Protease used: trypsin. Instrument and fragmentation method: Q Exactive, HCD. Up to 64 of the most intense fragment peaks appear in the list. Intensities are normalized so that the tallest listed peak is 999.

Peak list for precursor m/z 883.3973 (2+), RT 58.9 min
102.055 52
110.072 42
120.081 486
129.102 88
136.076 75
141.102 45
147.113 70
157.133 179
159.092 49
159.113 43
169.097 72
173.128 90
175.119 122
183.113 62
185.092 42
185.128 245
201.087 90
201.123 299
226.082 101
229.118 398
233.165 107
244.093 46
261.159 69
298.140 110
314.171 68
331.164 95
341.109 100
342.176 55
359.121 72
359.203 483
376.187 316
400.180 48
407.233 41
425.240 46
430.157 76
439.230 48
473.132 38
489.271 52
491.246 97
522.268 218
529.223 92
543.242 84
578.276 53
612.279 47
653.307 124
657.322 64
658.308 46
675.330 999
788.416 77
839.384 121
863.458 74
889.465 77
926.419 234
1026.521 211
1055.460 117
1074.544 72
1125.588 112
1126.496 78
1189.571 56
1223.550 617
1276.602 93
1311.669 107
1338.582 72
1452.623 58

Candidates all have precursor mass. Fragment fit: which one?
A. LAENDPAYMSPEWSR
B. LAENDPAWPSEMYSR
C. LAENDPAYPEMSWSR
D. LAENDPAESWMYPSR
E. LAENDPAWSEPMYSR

D, peptide LAENDPAESWMYPSR. b and y ions that find a matching peak: 10 for A, 10 for B, 10 for C, 15 for D and 11 for E.

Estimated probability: 0.99
What each peak is: 1223.550 y10, 359.203 y3, 185.128 b2, 926.419 y7, 522.268 y4, 157.133 a2, 653.307 y5, 175.119 y1, 839.384 y6, 1055.460 y8, 298.140 internal PAE, 341.109 internal END-H2O, 543.242 b5, 1126.496 y9, 430.157 internal AEND, 136.076 imm(Y), 1338.582 y11, 359.121 internal END, 314.171 b3, 1452.623 y12, 342.176 y3-NH3, 102.055 imm(E), 159.092 imm(W), 612.279 y10++